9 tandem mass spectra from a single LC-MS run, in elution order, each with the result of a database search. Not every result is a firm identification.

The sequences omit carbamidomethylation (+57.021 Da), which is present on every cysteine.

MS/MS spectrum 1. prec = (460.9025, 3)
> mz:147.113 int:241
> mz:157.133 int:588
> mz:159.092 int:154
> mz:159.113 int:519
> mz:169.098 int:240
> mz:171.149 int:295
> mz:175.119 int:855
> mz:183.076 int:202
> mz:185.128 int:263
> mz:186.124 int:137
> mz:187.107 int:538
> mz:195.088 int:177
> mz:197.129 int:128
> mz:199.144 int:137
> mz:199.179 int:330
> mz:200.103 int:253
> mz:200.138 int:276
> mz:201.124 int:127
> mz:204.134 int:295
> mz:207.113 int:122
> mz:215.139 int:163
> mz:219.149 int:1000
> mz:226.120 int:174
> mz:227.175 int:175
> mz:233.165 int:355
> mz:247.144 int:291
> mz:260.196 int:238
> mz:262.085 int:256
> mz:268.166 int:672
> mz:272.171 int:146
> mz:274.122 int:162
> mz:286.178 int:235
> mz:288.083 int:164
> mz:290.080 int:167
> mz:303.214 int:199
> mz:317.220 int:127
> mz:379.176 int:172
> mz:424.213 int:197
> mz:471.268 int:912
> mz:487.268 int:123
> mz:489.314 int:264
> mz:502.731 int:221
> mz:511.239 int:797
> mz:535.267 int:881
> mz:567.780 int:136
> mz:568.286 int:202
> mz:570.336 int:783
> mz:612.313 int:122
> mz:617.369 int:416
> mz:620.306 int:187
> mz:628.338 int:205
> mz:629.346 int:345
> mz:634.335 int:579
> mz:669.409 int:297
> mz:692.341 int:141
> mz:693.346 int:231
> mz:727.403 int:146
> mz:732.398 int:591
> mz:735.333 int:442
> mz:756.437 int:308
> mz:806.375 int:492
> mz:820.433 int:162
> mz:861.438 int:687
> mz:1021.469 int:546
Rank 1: VFLCEDQSVKR
Confidence: 99%
Cleavages seen: 8 of 10
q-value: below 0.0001
Protein match: Cyanophycin synthetase (cphA2, Q1LQI6)
Annotated peaks:
175.119	y1
303.214	y2
489.314	y4
617.369	y5
732.398	y6
861.438	y7
1021.469	y8
511.239	y8++
567.780	y9++
247.144	b2
502.731	y8-NH3++
219.149	a2

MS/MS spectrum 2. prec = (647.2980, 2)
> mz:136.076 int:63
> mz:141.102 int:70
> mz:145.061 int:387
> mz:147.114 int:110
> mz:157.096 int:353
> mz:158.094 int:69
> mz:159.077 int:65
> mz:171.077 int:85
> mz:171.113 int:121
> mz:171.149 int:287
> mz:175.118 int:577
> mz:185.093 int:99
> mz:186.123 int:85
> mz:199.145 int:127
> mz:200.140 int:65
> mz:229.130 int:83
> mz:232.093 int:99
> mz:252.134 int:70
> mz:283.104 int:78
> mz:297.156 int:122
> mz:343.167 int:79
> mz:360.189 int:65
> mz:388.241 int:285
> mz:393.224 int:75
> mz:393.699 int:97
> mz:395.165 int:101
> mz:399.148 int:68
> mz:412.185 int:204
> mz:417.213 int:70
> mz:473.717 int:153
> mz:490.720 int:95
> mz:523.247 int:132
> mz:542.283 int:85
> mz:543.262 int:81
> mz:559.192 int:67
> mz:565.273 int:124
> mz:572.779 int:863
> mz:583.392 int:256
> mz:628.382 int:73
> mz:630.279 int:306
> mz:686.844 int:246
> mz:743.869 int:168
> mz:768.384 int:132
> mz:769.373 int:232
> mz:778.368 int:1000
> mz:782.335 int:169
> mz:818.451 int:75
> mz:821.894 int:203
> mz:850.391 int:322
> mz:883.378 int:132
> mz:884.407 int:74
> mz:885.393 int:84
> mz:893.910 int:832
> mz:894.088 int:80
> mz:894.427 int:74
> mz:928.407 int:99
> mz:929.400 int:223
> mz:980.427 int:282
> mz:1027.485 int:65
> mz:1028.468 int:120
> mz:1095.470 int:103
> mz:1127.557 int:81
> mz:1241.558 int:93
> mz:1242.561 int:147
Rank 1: VVDPTGCGDAFR
Confidence: 99%
Cleavages seen: 7 of 11
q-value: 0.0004
Protein match: Carbohydrate kinase, PfkB family (Rmet_3069, Q1LIT5)
Annotated peaks:
175.118	y1
393.224	y3
565.273	y5
782.335	y7
883.378	y8
980.427	y9
490.720	y9++
1095.470	y10
199.145	b2
158.094	y1-NH3
171.149	a2

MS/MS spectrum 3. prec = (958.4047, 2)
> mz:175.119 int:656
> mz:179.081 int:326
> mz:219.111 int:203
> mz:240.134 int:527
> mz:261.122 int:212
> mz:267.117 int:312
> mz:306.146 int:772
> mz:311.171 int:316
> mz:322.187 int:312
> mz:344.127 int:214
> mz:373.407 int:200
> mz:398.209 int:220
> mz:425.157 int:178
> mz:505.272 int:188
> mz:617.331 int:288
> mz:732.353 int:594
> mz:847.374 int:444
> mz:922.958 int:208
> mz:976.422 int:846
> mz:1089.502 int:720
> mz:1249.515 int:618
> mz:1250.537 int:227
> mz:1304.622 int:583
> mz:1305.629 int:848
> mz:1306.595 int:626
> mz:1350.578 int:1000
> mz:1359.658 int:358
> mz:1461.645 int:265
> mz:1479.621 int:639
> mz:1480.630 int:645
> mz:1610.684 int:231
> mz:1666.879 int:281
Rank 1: AAYMETCIEDDEIAER
Confidence: 99%
Cleavages seen: 10 of 15
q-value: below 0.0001
Protein match: 2Fe-2S (Rieske)cluster-containing dioxygenase large terminal subunit (Rmet_2618, Q1LK31)
Annotated peaks:
175.119	y1
617.331	y5
732.353	y6
847.374	y7
976.422	y8
1089.502	y9
1249.515	y10
1350.578	y11
1479.621	y12
1610.684	y13
306.146	b3
1480.630	y12 iso1

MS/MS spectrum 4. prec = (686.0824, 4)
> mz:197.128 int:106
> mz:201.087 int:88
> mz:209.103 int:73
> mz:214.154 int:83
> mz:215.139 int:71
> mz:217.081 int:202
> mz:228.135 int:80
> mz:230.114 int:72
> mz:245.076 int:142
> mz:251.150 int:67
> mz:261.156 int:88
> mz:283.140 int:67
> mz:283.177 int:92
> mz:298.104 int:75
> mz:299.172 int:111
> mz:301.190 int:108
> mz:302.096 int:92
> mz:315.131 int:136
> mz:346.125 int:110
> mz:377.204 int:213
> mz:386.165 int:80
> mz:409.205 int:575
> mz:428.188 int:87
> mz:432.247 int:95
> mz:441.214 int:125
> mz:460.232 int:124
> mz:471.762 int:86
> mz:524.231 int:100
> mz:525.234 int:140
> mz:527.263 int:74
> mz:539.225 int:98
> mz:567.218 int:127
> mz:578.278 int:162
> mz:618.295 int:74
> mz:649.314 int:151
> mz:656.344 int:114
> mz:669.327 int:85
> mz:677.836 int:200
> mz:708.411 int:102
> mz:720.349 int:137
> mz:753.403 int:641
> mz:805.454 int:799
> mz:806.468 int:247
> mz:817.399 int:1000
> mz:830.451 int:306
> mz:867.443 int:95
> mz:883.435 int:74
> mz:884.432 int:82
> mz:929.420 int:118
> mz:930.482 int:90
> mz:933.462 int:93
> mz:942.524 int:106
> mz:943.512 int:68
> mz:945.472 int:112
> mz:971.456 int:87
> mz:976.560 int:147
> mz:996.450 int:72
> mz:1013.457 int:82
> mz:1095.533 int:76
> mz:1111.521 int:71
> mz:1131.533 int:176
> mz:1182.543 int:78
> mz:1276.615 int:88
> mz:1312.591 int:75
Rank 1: SVGQEAVQIHGGM(ox)GVTDELPAAHM(ox)FK
Confidence: 60%
Annotated peaks:
441.214	y3
578.278	y4
649.314	y5
720.349	y6
817.399	y7
409.205	y7++
930.482	y8
753.403	y7-CH4SO
377.204	y7-CH4SO++
299.172	AVQ internal
315.131	GQE internal
346.125	TDE internal
386.165	GQEA internal
524.231	PAAHM(ox) internal

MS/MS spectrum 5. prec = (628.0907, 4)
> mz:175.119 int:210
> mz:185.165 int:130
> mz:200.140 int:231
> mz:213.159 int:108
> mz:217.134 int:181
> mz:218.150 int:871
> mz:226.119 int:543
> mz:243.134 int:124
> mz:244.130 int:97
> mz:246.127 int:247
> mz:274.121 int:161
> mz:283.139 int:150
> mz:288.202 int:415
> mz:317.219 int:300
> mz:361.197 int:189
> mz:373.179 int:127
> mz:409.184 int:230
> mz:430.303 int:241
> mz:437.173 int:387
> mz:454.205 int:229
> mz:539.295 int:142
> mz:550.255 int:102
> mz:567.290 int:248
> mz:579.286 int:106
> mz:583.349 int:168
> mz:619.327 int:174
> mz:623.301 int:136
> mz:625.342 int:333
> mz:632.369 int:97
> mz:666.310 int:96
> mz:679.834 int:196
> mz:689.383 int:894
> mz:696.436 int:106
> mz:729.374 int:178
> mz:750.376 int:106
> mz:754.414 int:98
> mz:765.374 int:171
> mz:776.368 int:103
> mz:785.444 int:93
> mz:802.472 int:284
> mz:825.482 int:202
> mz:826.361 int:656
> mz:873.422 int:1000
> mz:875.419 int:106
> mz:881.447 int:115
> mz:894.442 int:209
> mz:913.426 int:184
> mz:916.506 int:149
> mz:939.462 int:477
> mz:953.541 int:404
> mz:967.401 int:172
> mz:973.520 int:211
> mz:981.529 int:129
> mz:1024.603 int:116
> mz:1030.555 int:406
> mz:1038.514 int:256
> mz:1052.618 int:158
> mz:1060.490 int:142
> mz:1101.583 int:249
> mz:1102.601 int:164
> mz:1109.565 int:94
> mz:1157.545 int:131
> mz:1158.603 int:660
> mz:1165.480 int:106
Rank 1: IRAELLEAGVVLEDKPGGATEWR
Confidence: 99%
Cleavages seen: 11 of 22
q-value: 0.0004
Protein match: Cysteine--tRNA ligase (cysS, Q1LPF5)
Annotated peaks:
175.119	y1
361.197	y2
776.368	y7
873.422	y8
623.301	y11++
679.834	y12++
729.374	y13++
583.349	b5
696.436	b6
825.482	b7
953.541	b9
1052.618	b10
550.255	y10-NH3++
283.139	PGGA internal

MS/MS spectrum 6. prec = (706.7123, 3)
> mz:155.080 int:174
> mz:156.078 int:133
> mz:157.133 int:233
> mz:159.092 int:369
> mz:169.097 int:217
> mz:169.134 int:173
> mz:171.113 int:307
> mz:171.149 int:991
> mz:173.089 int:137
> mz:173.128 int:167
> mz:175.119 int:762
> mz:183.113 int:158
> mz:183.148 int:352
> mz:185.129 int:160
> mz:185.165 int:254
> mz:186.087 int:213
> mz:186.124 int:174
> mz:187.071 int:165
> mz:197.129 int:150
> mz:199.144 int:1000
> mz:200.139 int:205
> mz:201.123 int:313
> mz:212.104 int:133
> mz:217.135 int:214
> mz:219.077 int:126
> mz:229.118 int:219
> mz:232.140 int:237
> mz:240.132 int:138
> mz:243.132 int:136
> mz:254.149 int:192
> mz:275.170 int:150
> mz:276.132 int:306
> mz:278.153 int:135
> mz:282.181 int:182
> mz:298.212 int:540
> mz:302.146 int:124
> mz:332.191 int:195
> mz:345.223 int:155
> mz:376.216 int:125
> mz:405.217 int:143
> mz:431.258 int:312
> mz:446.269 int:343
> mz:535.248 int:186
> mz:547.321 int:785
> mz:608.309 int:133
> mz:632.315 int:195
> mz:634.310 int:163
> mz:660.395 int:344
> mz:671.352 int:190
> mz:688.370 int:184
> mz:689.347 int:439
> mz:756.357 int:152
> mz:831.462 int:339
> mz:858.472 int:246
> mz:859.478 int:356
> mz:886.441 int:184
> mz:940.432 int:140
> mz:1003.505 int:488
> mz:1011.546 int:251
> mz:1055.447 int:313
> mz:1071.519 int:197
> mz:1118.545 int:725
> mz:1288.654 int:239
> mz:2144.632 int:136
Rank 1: VVVVTGFQGIDGDGNITTLGR
Confidence: 99%
Cleavages seen: 12 of 20
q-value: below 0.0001
Protein match: Aspartokinase (lysC, Q1LPF1)
Annotated peaks:
175.119	y1
232.140	y2
345.223	y3
446.269	y4
547.321	y5
660.395	y6
831.462	y8
1003.505	y10
1118.545	y11
1288.654	y13
199.144	b2
298.212	b3
171.149	a2
171.113	GI internal
173.128	VT-CO internal
183.113	VT-H2O internal
186.087	QG internal
201.123	VT internal
229.118	ID internal
276.132	FQ internal

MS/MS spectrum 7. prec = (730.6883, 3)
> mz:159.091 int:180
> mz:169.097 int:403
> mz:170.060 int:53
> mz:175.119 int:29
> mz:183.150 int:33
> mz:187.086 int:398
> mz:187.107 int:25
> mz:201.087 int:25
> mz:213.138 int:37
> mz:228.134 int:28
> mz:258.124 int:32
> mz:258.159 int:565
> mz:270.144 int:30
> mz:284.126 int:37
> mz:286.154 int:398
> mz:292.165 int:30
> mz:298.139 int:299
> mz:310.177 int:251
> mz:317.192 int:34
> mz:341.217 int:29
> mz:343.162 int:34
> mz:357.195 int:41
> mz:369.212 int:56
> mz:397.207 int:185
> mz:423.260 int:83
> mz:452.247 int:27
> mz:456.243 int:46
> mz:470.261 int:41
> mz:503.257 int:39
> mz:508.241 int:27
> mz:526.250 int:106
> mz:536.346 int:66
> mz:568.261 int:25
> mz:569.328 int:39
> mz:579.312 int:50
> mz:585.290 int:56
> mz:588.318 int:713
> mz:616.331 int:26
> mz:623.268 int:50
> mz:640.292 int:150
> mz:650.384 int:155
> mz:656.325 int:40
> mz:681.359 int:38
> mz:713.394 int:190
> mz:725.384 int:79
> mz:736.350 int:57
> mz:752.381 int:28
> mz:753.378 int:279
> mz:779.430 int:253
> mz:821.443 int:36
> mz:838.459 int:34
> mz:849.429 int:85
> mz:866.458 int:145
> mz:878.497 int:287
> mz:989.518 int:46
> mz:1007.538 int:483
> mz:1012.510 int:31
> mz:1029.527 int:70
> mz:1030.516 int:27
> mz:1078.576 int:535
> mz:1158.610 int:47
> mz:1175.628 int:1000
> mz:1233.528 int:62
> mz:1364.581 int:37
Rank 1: DGFAALREDEEMLPLADAAR
Confidence: 90%
Cleavages seen: 7 of 19
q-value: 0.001
Protein match: DNA topoisomerase (topB, Q1LHD5)
Annotated peaks:
175.119	y1
317.192	y3
503.257	y5
616.331	y6
713.394	y7
357.195	y7++
1233.528	b11
1364.581	b12
470.261	y9-H2O++
Likely also present: VWPAEVENLLYK, 2+, precursor 730.89. Ions: b2 286.154, y2 310.177, y3 423.260, y4 536.346, y5 650.384, y6 779.430, y7 878.497, y8 1007.538, y9 1078.576, y10 1175.628

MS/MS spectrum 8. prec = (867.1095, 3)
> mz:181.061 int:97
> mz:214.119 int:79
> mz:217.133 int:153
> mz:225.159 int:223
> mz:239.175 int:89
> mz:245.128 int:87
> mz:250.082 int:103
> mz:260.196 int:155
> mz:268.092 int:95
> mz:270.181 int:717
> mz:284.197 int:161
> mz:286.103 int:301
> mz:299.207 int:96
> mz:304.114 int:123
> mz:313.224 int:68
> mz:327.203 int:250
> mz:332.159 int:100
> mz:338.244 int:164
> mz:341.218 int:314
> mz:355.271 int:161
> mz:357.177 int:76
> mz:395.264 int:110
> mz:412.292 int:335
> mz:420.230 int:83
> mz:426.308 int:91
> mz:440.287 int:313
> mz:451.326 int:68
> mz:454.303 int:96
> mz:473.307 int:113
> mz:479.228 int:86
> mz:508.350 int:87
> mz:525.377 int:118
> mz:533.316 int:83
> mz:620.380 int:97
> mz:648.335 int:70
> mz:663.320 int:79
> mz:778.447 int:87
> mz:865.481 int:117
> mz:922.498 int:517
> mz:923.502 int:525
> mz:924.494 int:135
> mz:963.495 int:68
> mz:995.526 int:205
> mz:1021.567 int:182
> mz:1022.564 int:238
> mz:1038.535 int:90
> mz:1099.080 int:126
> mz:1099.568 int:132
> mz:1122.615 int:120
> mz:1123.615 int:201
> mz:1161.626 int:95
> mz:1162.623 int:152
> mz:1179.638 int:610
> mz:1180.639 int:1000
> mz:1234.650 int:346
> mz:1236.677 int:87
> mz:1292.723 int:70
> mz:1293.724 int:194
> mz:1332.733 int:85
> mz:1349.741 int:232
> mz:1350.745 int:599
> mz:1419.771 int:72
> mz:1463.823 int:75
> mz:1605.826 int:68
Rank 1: ESSVPFSFIADGKPVGYAVDLCLK
Confidence: 90%
Cleavages seen: 10 of 23
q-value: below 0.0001
Protein match: ABC-type transporter, periplasmic component, probable glutamate and aspartate transporter (Rmet_2540, Q1LKA9)
Annotated peaks:
260.196	y2
420.230	y3
533.316	y4
648.335	y5
1038.535	y9
1234.650	y11
1419.771	y13
1605.826	y15
1099.080	y20++
304.114	b3
963.495	y8-H2O
924.494	y17-H2O++
286.103	b3-H2O

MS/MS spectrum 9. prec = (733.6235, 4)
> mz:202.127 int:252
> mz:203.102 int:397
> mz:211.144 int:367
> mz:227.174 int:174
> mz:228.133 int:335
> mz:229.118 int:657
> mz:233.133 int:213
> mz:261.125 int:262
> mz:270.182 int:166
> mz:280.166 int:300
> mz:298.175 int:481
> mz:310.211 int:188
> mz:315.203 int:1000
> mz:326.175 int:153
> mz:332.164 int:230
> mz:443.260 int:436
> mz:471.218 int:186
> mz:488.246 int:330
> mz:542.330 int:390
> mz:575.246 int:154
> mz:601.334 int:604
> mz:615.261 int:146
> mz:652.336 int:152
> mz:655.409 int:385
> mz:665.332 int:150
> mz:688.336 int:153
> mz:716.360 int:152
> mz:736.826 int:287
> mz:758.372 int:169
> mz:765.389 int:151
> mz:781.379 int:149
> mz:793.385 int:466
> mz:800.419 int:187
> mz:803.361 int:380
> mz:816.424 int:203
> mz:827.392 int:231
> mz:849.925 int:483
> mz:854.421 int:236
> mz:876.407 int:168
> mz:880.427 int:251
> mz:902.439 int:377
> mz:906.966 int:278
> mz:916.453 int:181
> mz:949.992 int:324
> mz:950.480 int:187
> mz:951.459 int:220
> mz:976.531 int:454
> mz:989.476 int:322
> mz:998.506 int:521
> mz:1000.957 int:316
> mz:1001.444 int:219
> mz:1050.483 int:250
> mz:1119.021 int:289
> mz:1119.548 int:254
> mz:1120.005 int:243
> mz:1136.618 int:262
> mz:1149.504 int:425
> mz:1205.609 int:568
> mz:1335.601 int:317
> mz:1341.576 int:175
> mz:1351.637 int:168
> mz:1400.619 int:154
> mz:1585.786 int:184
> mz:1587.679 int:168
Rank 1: M(ox)IAENIDIPIVFITGHGDVPMAVSTM(ox)K
Confidence: 80%
Alternatives: M(ox)IAENIDIPIVFITGHGDVPM(ox)AVSTMK [10%]
The fragments leave the site open.
Protein match: Two component transcriptional regulator, LuxR family (Rmet_1194, Q1LP46)
Annotated peaks, assuming the first:
652.336	y6
880.427	y8
261.125	b2
332.164	b3
575.246	b5
688.336	b6
803.361	b7
916.453	b8
816.424	y8-CH4SO
233.133	a2
Likely also present: DIAGVLQHVADKVDHWCLCDLPTDR, 4+, precursor 734.11. Ions: b2 229.118, y4 488.246, y5 601.334, y6 716.360, y8 989.476, y9 1149.504, y12 1587.679

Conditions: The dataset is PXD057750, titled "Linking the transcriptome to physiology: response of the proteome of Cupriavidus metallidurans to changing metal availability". Sampled organism(s): Cupriavidus metallidurans CH34. The digestion used trypsin. Fragmentation by HCD; spectra measured on Orbitrap Exploris 480.